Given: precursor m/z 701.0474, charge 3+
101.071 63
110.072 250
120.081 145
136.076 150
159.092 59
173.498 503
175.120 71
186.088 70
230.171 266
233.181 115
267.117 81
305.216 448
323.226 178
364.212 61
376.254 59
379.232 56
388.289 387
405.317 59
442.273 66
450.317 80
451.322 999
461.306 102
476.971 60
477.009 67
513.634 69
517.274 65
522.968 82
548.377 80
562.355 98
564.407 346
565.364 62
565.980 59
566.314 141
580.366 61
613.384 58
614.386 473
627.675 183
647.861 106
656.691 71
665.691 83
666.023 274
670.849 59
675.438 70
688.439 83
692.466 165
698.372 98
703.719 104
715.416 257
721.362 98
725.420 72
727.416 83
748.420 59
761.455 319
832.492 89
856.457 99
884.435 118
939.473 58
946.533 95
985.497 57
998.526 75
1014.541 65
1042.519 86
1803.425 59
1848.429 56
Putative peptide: MYK(+304.21)EEGLNAFYK(+304.21)
Est. probability: 99%
Alternatives: none
Mods: a TMTpro tag on K3 and a TMTpro tag on K12
Chemical formula: C85[13C]14H151N17[15N]4O26S
Calculated mass: 2100.1211 Da
Precursor mass error: -0.3 ppm
Share of listed intensity explained: 37%
Bond coverage: 9 of 11
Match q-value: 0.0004
Source protein: Solute carrier family 25 member 3 (Slc25a3, Q8VEM8)
Protein positions: 202-213
Taxon: Mus musculus
Residues whose order the peaks leave open: M1-K3
Assignments: {"451.322": "y(1)", "614.386": "y(2)", "761.455": "y(3)", "832.492": "y(4)", "946.533": "y(5)", "727.416": "b(3)", "364.212": "b(3)++", "856.457": "b(4)", "985.497": "b(5)", "1042.519": "b(6)", "670.849": "b(9)++", "267.117": "a(2)", "725.420": "internal YK(+304.21)E", "748.420": "internal K(+304.21)EEG", "120.081": "F immonium", "136.076": "Y immonium", "305.216": "tag ion"}

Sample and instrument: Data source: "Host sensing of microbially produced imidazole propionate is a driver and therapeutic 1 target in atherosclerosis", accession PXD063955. The sample originates from Mus musculus. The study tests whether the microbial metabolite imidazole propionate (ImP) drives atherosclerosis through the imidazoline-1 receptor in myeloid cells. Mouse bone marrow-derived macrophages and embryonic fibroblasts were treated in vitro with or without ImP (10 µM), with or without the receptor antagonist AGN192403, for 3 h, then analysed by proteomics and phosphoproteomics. Enzymatic digestion was performed using trypsin. Precursors were fragmented using HCD; instrument: Orbitrap Fusion.